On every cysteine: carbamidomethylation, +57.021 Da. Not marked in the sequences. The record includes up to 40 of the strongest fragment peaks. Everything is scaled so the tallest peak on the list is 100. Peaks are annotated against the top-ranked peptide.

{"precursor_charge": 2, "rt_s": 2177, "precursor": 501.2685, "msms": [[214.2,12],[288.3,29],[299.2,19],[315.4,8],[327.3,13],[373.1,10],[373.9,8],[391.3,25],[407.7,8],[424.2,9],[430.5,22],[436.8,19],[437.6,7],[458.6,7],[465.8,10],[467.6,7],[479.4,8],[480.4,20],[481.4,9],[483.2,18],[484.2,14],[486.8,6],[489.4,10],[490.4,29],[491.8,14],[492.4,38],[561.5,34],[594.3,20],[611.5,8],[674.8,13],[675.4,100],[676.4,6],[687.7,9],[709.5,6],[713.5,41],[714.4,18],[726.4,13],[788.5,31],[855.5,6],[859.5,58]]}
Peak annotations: 391.3 = y_3+ +DEK, 490.4 = y_4+ +V, 561.5 = y_5+ +A, 675.4 = y_6+ +N, 788.5 = y_7+ +I, 859.5 = y_8+ +A, 430.5 = y_8++, 465.8 = y_9++ +A, 214.2 = b_3+ +AAA, 327.3 = b_4+ +I, 611.5 = b_7+ +NAV, 726.4 = b_8+ +D, 855.5 = b_9+ +E, 424.2 = b_5-NH3+, 594.3 = b_7-NH3+, 709.5 = b_8-NH3+, 299.2 = a_4+, 492.4 = p-H2O++, 676.4 = y_6+ iso1
Leading candidate: AAAINAVDEK
Assignment confidence: secure
Runners-up: none close
Modifications: none
Matched intensity: 62%
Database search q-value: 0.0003
Protein match: Nucleoside 2-deoxyribosyltransferase (HB770_32470, A0A7G6RNM3)

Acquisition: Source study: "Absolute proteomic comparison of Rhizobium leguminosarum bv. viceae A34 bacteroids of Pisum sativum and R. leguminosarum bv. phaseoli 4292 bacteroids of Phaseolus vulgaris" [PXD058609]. Bacteroid proteomes of near isogenic Rhizobium leguminosarum strains were compared between pea nodules (bv. viciae A34) and common bean nodules (bv. phaseoli 4292). Absolute protein abundance was measured with a Hi3 spike-in standard, using three biological replicates each run three times. Experimental condition: material: root nodule bacteroids. The protein sample was treated with trypsin for digestion. The measurements used LTQ Orbitrap as the mass spectrometer and CID for fragmentation. The fragment scans are low resolution (about ±0.5 m/z).